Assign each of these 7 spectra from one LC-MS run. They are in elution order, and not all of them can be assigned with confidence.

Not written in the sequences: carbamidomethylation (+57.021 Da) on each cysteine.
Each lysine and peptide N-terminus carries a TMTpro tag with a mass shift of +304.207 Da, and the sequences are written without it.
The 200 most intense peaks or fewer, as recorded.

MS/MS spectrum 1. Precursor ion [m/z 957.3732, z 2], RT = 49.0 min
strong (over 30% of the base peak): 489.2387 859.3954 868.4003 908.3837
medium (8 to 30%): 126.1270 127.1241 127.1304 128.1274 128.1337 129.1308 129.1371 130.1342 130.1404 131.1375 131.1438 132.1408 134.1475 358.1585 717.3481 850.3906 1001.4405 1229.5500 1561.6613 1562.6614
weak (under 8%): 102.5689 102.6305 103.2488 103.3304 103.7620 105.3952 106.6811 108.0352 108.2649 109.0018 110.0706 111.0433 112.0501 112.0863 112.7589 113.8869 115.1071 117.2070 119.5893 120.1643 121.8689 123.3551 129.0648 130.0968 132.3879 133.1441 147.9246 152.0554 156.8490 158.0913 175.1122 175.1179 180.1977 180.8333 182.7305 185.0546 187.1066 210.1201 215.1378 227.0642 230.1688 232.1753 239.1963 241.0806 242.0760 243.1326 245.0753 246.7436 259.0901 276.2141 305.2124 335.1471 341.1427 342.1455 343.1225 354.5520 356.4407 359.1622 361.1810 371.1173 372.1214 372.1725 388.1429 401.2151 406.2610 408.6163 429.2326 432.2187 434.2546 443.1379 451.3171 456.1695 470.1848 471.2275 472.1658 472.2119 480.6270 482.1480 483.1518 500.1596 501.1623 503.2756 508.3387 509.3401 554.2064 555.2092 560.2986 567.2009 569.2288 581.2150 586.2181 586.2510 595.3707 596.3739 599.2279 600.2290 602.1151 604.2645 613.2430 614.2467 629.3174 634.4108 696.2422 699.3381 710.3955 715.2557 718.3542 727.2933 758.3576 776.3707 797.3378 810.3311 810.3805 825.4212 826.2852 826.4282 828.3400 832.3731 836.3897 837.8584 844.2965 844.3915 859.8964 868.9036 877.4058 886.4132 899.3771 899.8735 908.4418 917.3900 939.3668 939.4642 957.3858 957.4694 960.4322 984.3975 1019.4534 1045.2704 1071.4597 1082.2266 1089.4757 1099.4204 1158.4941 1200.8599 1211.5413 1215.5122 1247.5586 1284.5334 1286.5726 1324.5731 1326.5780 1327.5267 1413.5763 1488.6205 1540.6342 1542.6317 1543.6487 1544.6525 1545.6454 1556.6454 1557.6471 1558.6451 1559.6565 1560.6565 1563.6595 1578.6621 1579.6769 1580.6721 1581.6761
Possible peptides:
#1 ES[Phospho]GS[Phospho]EQDLDGAGER: secure
Neutral mass: 1912.732 Da
What each peak is: y1 at 175.12, y3 at 361.18, y4 at 432.22, y5 at 489.24, y6 at 604.26, y7 at 717.35, y8 at 832.37, y9 at 960.43, y10 at 1089.48, b1 at 434.25, y1-NH3 at 158.09, y5-H2O at 471.23, y5-NH3 at 472.21, y6-H2O at 586.25, y7-H2O at 699.34, y10-H2O at 1071.46, y11-H3PO4 at 1158.49, y12-H3PO4 at 1215.51, b2-H3PO4 at 503.28, b3-H3PO4 at 560.30, b4-H3PO4 at 727.29, b6-H3PO4 at 984.40, b7-H3PO4 at 1099.42, b9-H3PO4 at 1327.53, a1 at 406.26, precursor-H3PO4++ at 908.38, R-NH3 immonium at 112.09, tag ion at 305.21, tag reporter at 126.13, tag reporter at 127.12, tag reporter at 127.13, tag reporter at 128.13, tag reporter at 128.13, tag reporter at 129.13, tag reporter at 129.14, tag reporter at 130.13, tag reporter at 130.14, tag reporter at 131.14, tag reporter at 131.14, tag reporter at 132.14, tag reporter at 133.14, tag reporter at 134.15, y7 iso1 at 718.35

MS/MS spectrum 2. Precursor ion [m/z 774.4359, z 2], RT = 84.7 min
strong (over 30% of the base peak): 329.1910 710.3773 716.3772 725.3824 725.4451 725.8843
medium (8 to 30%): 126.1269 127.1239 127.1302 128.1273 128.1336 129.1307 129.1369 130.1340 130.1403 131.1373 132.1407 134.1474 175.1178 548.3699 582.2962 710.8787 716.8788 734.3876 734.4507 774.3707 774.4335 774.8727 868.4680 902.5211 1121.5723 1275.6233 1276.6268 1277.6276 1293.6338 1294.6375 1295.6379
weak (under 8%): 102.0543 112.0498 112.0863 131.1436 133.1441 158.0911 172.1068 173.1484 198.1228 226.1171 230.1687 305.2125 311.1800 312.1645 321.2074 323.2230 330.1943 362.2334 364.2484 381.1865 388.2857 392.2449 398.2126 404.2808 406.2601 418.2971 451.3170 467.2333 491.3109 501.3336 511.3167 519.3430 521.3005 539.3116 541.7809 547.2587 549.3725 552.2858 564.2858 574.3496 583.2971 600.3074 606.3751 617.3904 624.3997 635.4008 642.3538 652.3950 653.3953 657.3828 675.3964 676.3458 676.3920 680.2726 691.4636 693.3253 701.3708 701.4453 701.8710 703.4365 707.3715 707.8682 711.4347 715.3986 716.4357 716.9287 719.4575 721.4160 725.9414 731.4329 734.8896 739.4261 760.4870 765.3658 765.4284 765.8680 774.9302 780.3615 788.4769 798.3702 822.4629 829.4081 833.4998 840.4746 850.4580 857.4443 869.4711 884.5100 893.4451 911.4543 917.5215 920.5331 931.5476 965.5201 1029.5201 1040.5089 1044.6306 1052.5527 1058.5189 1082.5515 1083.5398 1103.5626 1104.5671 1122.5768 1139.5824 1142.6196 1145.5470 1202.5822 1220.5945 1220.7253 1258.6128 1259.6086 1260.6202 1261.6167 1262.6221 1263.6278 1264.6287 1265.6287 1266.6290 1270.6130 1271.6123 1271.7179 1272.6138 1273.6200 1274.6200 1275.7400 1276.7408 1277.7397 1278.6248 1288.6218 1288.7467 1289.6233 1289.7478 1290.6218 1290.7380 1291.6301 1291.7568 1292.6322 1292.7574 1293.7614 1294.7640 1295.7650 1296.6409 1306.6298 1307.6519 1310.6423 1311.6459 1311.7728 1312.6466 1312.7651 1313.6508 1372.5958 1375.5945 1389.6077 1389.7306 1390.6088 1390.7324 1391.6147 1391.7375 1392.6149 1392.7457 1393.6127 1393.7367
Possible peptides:
#1 TISINS[Phospho]PK: secure
Neutral mass: 1546.857 Da
What each peak is: y1 at 451.32, y2 at 548.37, y4 at 829.41, y6 at 1029.52, b1 at 406.26, b2 at 519.34, b3 at 606.38, b4 at 719.46, b5 at 833.50, y3-H3PO4 at 617.39, y4-H3PO4 at 731.43, y6-H3PO4 at 931.55, y7-H3PO4 at 1044.63, b2-H2O at 501.33, b4-H2O at 701.45, b6-H3PO4 at 902.52, a4 at 691.46, precursor-H3PO4++ at 725.45, precursor-H2O++ at 765.43, precursor++ at 774.43, tag ion at 305.21, tag reporter at 126.13, tag reporter at 127.12, tag reporter at 127.13, tag reporter at 128.13, tag reporter at 128.13, tag reporter at 129.13, tag reporter at 129.14, tag reporter at 130.13, tag reporter at 130.14, tag reporter at 131.14, tag reporter at 131.14, tag reporter at 132.14, tag reporter at 133.14, tag reporter at 134.15, y2 iso1 at 549.37, precursor-H3PO4++ iso1 at 725.94, precursor++ iso1 at 774.93

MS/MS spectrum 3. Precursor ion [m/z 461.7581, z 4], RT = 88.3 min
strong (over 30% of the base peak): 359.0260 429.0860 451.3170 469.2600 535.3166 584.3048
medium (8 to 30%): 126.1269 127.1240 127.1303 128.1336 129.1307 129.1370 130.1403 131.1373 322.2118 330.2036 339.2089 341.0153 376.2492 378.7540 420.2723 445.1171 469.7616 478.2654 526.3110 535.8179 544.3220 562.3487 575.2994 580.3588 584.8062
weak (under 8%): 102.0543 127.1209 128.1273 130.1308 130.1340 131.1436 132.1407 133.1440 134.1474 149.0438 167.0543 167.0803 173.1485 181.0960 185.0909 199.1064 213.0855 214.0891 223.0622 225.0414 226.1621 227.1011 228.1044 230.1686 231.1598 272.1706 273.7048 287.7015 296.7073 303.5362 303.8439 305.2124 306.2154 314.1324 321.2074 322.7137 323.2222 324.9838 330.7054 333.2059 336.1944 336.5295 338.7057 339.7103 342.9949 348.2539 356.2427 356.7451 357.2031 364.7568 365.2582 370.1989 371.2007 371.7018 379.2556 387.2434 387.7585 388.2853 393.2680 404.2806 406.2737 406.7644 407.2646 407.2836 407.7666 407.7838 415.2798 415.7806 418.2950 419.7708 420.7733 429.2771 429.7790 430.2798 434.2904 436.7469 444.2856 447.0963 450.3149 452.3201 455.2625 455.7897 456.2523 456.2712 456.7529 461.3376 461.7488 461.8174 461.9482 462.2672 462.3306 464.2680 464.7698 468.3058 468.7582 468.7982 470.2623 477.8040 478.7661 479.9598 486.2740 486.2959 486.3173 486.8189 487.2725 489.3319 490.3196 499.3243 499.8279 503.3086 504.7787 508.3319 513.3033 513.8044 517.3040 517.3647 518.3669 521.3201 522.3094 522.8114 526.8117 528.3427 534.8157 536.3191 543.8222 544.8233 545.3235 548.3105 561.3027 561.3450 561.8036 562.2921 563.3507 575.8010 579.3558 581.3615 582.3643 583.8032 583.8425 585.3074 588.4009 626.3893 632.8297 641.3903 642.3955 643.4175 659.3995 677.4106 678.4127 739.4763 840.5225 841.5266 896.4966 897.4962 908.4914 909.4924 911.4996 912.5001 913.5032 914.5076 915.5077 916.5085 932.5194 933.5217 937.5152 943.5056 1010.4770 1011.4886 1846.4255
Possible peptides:
#1 RLS[Phospho]LTPDPEK: secure
Neutral mass: 1843.003 Da
What each peak is: y1 at 451.32, y1++ at 226.16, y2 at 580.36, y3 at 677.41, y3++ at 339.21, b1++ at 231.16, b2++ at 287.70, b3++ at 371.20, b5++ at 478.27, b7++ at 584.30, b8++ at 632.83, y1-NH3 at 434.29, y2-H2O at 562.35, y3-H2O at 659.40, y3-H2O++ at 330.20, b3-H3PO4 at 643.42, b3-H3PO4++ at 322.21, b4-H3PO4++ at 378.75, b5-H2O at 937.52, b5-H3PO4++ at 429.28, b5-H2O++ at 469.26, b6-H3PO4++ at 477.80, b7-H3PO4++ at 535.32, b7-H2O++ at 575.30, b8-H3PO4++ at 583.84, int. TP-H2O at 181.10, int. PD-CO at 185.09, int. TP at 199.11, int. PD at 213.09, int. PE at 227.10, int. TPD at 314.13, E immonium at 102.05, tag ion at 305.21, tag reporter at 126.13, tag reporter at 127.12, tag reporter at 127.12, tag reporter at 127.13, tag reporter at 128.13, tag reporter at 128.13, tag reporter at 129.13, tag reporter at 129.14, tag reporter at 130.13, tag reporter at 130.13, tag reporter at 130.14, tag reporter at 131.14, tag reporter at 131.14, tag reporter at 132.14, tag reporter at 133.14, tag reporter at 134.15, int. PD iso1 at 214.09, int. PE iso1 at 228.10, tag ion iso1 at 306.22, b3-H3PO4++ iso1 at 322.71, y3-H2O++ iso1 at 330.71, y3++ iso1 at 339.71, b3++ iso1 at 371.70, b4-H3PO4++ iso1 at 379.26, b5-H3PO4++ iso1 at 429.78, b5-H3PO4++ iso2 at 430.28, y1 iso1 at 452.32, b5-H2O++ iso1 at 469.76, b5-H2O++ iso2 at 470.26, b5++ iso1 at 478.77, b7-H3PO4++ iso1 at 535.82, b7-H3PO4++ iso2 at 536.32, y2-H2O iso1 at 563.35, b7-H2O++ iso1 at 575.80, y2 iso1 at 581.36, y2 iso2 at 582.36, b7++ iso1 at 584.81, b7++ iso2 at 585.31, y3 iso1 at 678.41

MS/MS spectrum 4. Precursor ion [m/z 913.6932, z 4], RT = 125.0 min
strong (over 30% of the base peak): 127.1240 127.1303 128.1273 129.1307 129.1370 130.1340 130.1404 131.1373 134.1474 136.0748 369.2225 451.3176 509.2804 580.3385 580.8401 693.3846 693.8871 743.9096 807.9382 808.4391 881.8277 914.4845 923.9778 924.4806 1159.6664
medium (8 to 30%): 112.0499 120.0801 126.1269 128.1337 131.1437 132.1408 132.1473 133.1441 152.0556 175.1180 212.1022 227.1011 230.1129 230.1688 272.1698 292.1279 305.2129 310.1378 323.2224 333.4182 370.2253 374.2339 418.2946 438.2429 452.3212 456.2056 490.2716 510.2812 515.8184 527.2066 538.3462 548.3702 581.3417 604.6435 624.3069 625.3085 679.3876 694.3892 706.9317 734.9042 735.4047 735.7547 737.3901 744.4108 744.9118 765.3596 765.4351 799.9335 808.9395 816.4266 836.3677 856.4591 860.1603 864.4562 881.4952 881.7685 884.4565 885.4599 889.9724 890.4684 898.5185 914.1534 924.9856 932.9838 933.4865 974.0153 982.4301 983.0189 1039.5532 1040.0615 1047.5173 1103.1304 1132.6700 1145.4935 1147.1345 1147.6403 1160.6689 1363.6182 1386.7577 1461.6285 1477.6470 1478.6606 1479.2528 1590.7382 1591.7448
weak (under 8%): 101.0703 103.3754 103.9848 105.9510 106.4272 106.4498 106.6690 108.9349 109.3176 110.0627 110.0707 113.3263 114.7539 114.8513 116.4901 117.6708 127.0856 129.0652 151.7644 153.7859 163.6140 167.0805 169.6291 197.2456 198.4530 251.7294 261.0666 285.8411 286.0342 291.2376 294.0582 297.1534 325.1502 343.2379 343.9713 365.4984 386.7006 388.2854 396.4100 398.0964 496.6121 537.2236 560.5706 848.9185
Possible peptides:
#1 RVVANVSEPETQYSVLNSNDYFIDAS[Phospho]PPR: secure
Neutral mass: 3650.744 Da
What each peak is: y1 at 175.12, y2 at 272.17, y3 at 369.22, y8 at 982.43, y9 at 1145.49, y25++ at 1461.63, b7++ at 515.82, b8 at 1159.67, b8++ at 580.34, b10++ at 693.38, b11++ at 743.91, b12++ at 807.94, b14++ at 932.98, y4-H3PO4 at 438.24, y5-H3PO4 at 509.28, y6-H3PO4 at 624.31, y7-H3PO4 at 737.39, y8-H3PO4 at 884.46, y9-H3PO4 at 1047.52, y12-H3PO4 at 1363.62, y14-H3PO4 at 1590.74, b11-H2O++ at 734.90, b14-H2O++ at 923.98, int. TQ-H2O at 212.10, int. EP at 227.10, int. TQ at 230.11, int. QY at 292.13, int. PETQ at 456.21, Q immonium at 101.07, F immonium at 120.08, Y immonium at 136.07, tag ion at 305.21, tag reporter at 126.13, tag reporter at 127.12, tag reporter at 127.13, tag reporter at 128.13, tag reporter at 128.13, tag reporter at 129.13, tag reporter at 129.14, tag reporter at 130.13, tag reporter at 130.14, tag reporter at 131.14, tag reporter at 131.14, tag reporter at 132.14, tag reporter at 132.15, tag reporter at 133.14, tag reporter at 134.15, y3 iso1 at 370.23, y5-H3PO4 iso1 at 510.28, b8++ iso1 at 580.84, b8++ iso2 at 581.34, y6-H3PO4 iso1 at 625.31, b10++ iso1 at 693.89, b10++ iso2 at 694.39, b11-H2O++ iso1 at 735.40, b11++ iso1 at 744.41, b11++ iso2 at 744.91, b12++ iso1 at 808.44, b12++ iso2 at 808.94, y8-H3PO4 iso1 at 885.46, b14-H2O++ iso1 at 924.48, b14-H2O++ iso2 at 924.99, b14++ iso1 at 933.49, b8 iso1 at 1160.67, y14-H3PO4 iso1 at 1591.74

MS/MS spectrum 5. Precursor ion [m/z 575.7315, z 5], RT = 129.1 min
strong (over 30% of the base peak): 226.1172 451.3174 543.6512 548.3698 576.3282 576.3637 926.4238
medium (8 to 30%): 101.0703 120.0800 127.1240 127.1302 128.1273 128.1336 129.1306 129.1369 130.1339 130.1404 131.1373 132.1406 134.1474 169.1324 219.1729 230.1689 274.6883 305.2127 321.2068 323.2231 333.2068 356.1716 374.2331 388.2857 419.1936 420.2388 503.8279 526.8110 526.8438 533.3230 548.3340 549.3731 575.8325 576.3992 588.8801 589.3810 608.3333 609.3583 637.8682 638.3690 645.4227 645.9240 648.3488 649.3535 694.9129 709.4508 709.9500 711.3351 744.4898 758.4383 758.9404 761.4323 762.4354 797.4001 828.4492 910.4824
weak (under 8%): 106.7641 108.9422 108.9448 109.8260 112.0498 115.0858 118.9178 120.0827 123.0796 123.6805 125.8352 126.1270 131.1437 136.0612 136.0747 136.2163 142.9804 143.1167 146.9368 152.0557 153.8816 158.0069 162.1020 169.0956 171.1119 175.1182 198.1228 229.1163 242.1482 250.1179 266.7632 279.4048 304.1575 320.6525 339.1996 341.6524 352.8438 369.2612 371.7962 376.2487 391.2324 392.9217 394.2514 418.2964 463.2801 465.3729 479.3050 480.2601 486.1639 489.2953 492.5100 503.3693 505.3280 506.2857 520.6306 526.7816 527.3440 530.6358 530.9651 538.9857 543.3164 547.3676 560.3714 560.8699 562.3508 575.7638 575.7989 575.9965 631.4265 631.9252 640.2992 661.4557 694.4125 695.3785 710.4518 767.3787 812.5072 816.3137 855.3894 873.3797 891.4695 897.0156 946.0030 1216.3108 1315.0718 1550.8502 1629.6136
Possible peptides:
#1 KLS[Phospho]SIGIQVDCIQPVPK: uncertain
#2 KLSS[Phospho]IGIQVDCIQPVPK: uncertain
Neutral mass: 2873.621 Da
What each peak is, assuming the first: y1 at 451.32, y2 at 548.37, y2++ at 274.69, y4 at 744.49, b1++ at 369.26, b5++ at 609.36, b6++ at 637.87, b7++ at 694.41, b8++ at 758.44, b4-H3PO4++ at 503.83, b5-H3PO4++ at 560.37, b6-H3PO4++ at 588.88, b7-H3PO4++ at 645.42, b8-H3PO4++ at 709.45, int. IQP at 339.20, Q immonium at 101.07, tag ion at 305.21, tag reporter at 126.13, tag reporter at 127.12, tag reporter at 127.13, tag reporter at 128.13, tag reporter at 128.13, tag reporter at 129.13, tag reporter at 129.14, tag reporter at 130.13, tag reporter at 130.14, tag reporter at 131.14, tag reporter at 131.14, tag reporter at 132.14, tag reporter at 134.15, y2 iso1 at 549.37, b5-H3PO4++ iso1 at 560.87, b6-H3PO4++ iso1 at 589.38, b6++ iso1 at 638.37, b7-H3PO4++ iso1 at 645.92, b7++ iso1 at 694.91, b8-H3PO4++ iso1 at 709.95, b8-H3PO4++ iso2 at 710.45, b8++ iso1 at 758.94

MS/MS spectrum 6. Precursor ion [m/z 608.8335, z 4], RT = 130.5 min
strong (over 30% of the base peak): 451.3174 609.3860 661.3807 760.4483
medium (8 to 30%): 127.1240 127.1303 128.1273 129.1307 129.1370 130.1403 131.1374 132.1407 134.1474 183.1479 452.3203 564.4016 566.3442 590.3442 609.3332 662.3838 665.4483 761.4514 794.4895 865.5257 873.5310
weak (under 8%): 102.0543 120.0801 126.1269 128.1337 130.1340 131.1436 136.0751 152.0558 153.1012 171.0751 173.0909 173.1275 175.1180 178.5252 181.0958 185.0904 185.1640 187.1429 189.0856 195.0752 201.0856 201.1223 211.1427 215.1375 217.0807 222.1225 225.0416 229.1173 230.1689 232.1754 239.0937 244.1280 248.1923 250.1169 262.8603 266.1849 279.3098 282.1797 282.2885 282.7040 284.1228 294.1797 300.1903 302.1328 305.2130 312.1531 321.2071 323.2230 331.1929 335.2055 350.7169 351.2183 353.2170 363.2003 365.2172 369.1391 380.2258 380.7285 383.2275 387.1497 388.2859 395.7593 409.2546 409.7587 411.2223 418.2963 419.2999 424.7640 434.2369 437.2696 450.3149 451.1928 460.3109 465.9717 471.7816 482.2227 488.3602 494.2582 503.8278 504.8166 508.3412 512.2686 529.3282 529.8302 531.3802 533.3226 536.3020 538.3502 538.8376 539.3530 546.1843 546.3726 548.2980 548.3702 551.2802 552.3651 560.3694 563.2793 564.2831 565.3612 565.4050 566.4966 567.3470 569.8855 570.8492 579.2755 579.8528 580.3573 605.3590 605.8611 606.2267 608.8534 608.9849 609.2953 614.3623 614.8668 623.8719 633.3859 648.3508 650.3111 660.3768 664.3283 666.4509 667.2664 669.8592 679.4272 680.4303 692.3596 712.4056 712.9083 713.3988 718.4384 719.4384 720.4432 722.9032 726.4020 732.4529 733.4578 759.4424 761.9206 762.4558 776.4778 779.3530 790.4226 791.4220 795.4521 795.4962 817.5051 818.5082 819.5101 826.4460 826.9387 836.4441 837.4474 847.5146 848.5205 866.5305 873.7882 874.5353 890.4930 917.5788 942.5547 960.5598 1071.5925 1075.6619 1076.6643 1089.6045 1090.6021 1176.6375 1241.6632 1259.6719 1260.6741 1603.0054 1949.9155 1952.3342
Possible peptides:
#1 IDGAVISEST[Phospho]PIAETIK: probable
Neutral mass: 2431.305 Da
What each peak is: y1 at 451.32, y2 at 564.40, y2++ at 282.70, y3 at 665.45, y4 at 794.49, y5 at 865.53, y7 at 1075.66, b1 at 418.30, b2 at 533.32, b3 at 590.34, b4 at 661.38, b5 at 760.45, b6 at 873.53, b7 at 960.56, b8 at 1089.60, b9 at 1176.64, y4-H2O at 776.48, y5-H2O at 847.51, y7-H2O++ at 529.33, y8-H3PO4++ at 579.85, b7-H2O at 942.55, b8-H2O at 1071.59, b10-H3PO4 at 1259.67, a4 at 633.39, a5 at 732.45, int. AE-CO at 173.09, int. IS-CO at 173.13, int. PI-CO at 183.15, int. TI-CO at 187.14, int. SE-CO at 189.09, int. AE at 201.09, int. IS at 201.12, int. PI at 211.14, int. TI at 215.14, int. SE at 217.08, int. PIA at 282.18, int. AET-H2O at 284.12, int. VIS at 300.19, int. AET at 302.13, int. PIAE at 411.22, int. PIAET at 512.27, E immonium at 102.05, tag ion at 305.21, tag reporter at 126.13, tag reporter at 127.12, tag reporter at 127.13, tag reporter at 128.13, tag reporter at 128.13, tag reporter at 129.13, tag reporter at 129.14, tag reporter at 130.13, tag reporter at 130.14, tag reporter at 131.14, tag reporter at 131.14, tag reporter at 132.14, tag reporter at 134.15, b1 iso1 at 419.30, y1 iso1 at 452.32, y2 iso1 at 565.41, b4 iso1 at 662.38, y3 iso1 at 666.45, a5 iso1 at 733.46, b5 iso1 at 761.45, b5 iso2 at 762.46, y4 iso1 at 795.50, y5-H2O iso1 at 848.52, y5 iso1 at 866.53, b6 iso1 at 874.54, y7 iso1 at 1076.66, b8 iso1 at 1090.60, b10-H3PO4 iso1 at 1260.67

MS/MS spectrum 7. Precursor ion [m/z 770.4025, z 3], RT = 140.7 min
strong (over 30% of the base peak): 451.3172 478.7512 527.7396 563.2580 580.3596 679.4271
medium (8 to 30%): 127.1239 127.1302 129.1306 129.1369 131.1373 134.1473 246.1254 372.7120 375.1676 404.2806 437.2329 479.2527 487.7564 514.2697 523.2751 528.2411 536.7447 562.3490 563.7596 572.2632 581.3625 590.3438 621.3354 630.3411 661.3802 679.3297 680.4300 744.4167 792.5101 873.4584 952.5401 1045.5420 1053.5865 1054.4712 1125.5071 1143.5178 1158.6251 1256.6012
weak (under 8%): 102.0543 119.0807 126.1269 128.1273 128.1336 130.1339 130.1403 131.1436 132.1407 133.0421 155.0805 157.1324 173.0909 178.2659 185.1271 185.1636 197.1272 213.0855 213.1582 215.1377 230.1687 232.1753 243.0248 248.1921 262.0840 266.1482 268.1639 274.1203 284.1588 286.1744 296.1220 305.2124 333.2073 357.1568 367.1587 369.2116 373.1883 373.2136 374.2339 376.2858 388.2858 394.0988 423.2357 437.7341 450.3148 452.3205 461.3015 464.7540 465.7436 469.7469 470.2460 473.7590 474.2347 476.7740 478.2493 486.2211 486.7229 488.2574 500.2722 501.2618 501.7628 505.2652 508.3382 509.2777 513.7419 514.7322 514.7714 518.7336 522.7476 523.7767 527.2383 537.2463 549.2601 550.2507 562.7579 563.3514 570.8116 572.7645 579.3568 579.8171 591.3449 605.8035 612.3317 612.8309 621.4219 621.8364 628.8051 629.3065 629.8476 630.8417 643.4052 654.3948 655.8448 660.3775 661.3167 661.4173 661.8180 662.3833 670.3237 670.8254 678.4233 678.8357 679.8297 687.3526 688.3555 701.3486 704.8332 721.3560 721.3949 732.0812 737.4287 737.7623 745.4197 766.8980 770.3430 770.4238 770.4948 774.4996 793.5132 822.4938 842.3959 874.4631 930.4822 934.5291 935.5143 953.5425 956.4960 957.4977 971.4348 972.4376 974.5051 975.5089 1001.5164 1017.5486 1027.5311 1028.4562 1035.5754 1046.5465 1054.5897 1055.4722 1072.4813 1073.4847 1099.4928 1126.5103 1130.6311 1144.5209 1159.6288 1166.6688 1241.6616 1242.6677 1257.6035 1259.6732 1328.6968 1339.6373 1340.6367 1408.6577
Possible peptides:
#1 VGEAT[Phospho]ETALTCLVEK: secure
Neutral mass: 2308.186 Da
What each peak is: y1 at 451.32, y2 at 580.36, y3 at 679.43, y4 at 792.51, y5 at 952.54, y5++ at 476.77, y6 at 1053.59, y7 at 1166.67, b1 at 404.28, b2 at 461.30, b3 at 590.34, b4 at 661.38, b5 at 842.40, b6 at 971.43, b7 at 1072.48, b8 at 1143.52, b9 at 1256.60, y3-H2O at 661.42, y4-H2O at 774.50, y5-H2O at 934.53, y5-NH3 at 935.51, y6-H2O at 1035.58, b5-H3PO4 at 744.42, b6-H3PO4 at 873.46, b7-H3PO4 at 974.51, b7-H2O at 1054.47, b8-H3PO4 at 1045.54, b8-H2O at 1125.51, b9-H3PO4 at 1158.63, b10-H3PO4 at 1259.67, b10-H2O at 1339.64, a1 at 376.29, a3 at 562.35, int. TA-H2O at 155.08, int. AL-CO at 157.13, int. TA at 173.09, int. AL at 185.13, int. LV-CO at 185.16, int. LT-H2O at 197.13, int. LV at 213.16, int. LT at 215.14, int. CL-CO at 246.13, int. TC at 262.08, int. TAL-H2O at 268.16, int. CL at 274.12, int. TAL at 286.17, int. LTC-H2O at 357.16, int. CLV at 373.19, int. LTC at 375.17, int. TCLV at 474.23, E immonium at 102.05, C(cam) immonium at 133.04, tag ion at 305.21, tag reporter at 126.13, tag reporter at 127.12, tag reporter at 127.13, tag reporter at 128.13, tag reporter at 128.13, tag reporter at 129.13, tag reporter at 129.14, tag reporter at 130.13, tag reporter at 130.14, tag reporter at 131.14, tag reporter at 131.14, tag reporter at 132.14, tag reporter at 134.15, y1 iso1 at 452.32, a3 iso1 at 563.35, y2 iso1 at 581.36, b3 iso1 at 591.34, b4 iso1 at 662.38, y3 iso1 at 680.43, b5-H3PO4 iso1 at 745.42, y4 iso1 at 793.51, b6-H3PO4 iso1 at 874.46, y5 iso1 at 953.54, b6 iso1 at 972.44, b7-H3PO4 iso1 at 975.51, b8-H3PO4 iso1 at 1046.55, y6 iso1 at 1054.59, b7-H2O iso1 at 1055.47, b7 iso1 at 1073.48, b8-H2O iso1 at 1126.51, b8 iso1 at 1144.52, b9-H3PO4 iso1 at 1159.63, b9 iso1 at 1257.60, b10-H2O iso1 at 1340.64

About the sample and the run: Phosphoproteomics runs (pSer/pThr/pTyr) of TMT-labelled multiplexed samples, acquired in several TMT batches, each fractionated before LC-MS. Sample conditions: fraction: 1. For digestion, trypsin was used. Fragmentation used: HCD.